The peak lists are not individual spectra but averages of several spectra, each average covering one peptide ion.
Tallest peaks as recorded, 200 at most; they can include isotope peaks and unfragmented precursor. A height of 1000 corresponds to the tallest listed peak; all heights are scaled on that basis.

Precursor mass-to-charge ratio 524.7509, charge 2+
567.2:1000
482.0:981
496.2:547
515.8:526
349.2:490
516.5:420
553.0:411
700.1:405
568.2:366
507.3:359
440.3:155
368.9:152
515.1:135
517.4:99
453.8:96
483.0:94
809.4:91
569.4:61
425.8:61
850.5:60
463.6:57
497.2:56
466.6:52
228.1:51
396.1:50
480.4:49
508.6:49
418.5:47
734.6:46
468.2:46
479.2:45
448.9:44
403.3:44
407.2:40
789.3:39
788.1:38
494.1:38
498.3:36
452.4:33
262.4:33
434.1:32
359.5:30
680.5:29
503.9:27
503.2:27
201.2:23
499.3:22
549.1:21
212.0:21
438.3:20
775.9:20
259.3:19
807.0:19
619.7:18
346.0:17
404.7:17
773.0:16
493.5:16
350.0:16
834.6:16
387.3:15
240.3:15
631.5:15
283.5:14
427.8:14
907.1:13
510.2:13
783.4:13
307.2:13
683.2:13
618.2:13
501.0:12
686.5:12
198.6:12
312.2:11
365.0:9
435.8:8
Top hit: Q(pyro)QEIAFSDK
Probability: 0.95
Elemental formula: C46H69N11O17
Monoisotopic mass: 1047.4873 Da
Protein match: Lysine/arginine/ornithine-binding periplasmic protein (argT, P09551)
Taxon: Escherichia coli
Annotated peaks: 212.0 is a2 | 349.2 is y3 | 368.9 is b3 | 482.0 is b4 | 483.0 is b4 iso1 | 496.2 is y4 | 497.2 is y4 iso1 | 515.8 is parent-H2O 2+ | 516.5 is parent-NH3 2+ | 549.1 is y5-H2O | 553.0 is b5 | 567.2 is y5 | 568.2 is y5 iso1 | 700.1 is b6 | 809.4 is y7

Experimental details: Taxonomy: Escherichia coli. The experiment used CID for fragmentation. MS2 resolution: low (0.5 m/z tolerance).